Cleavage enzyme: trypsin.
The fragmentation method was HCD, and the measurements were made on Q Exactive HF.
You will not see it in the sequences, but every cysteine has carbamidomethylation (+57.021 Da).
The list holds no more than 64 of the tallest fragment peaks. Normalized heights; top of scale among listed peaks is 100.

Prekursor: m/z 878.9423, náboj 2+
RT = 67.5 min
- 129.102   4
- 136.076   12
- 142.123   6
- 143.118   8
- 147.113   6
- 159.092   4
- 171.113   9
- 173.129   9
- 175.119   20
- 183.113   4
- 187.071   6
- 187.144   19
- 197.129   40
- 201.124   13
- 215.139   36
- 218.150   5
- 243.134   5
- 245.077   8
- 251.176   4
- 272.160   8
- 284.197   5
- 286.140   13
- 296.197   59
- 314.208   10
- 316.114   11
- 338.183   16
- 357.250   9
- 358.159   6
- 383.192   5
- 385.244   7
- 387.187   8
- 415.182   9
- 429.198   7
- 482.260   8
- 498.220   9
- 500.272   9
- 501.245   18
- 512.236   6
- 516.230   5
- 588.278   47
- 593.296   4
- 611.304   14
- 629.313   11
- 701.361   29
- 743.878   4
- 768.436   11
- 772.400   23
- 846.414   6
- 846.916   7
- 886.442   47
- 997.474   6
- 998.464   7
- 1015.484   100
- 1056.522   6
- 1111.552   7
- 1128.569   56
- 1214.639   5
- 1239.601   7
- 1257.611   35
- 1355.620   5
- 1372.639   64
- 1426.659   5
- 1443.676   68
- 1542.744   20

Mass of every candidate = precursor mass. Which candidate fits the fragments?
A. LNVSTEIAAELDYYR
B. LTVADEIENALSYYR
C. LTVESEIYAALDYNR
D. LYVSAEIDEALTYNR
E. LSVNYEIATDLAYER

B, peptide LTVADEIENALSYYR.

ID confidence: 99%
Peaks accounted for:
* 175.119 = y(1) +R
* 338.183 = y(2) +Y
* 501.245 = y(3) +Y
* 588.278 = y(4) +S
* 701.361 = y(5) +L
* 772.400 = y(6) +A
* 886.442 = y(7) +N
* 1015.484 = y(8) +E
* 1128.569 = y(9) +I
* 1257.611 = y(10) +E
* 1372.639 = y(11) +D
* 1443.676 = y(12) +A
* 1542.744 = y(13) +V
* 215.139 = b(2) +LT
* 314.208 = b(3) +V
* 385.244 = b(4) +A
* 500.272 = b(5) +D
* 629.313 = b(6) +E
* 1056.522 = b(10)
* 997.474 = y(8)-H2O
* 998.464 = y(8)-NH3
* 1111.552 = y(9)-NH3
* 1355.620 = y(11)-NH3
* 1426.659 = y(12)-NH3
* 197.129 = b(2)-H2O
* 296.197 = b(3)-H2O
* 482.260 = b(5)-H2O
* 611.304 = b(6)-H2O
* 1239.601 = b(12)-NH3
* 187.144 = a(2)
* 357.250 = a(4)
* 143.118 = int. VA-CO
* 171.113 = int. VA
* 173.129 = int. TV-CO
* 183.113 = int. TV-H2O
* 187.071 = int. AD
* 201.124 = int. TV
* 243.134 = int. EI
* 245.077 = int. DE
* 272.160 = int. TVA
* 286.140 = int. VAD
* 316.114 = int. ADE
* 358.159 = int. DEI
* 387.187 = int. TVAD
* 415.182 = int. VADE
* 429.198 = int. ADEI
* 136.076 = imm Y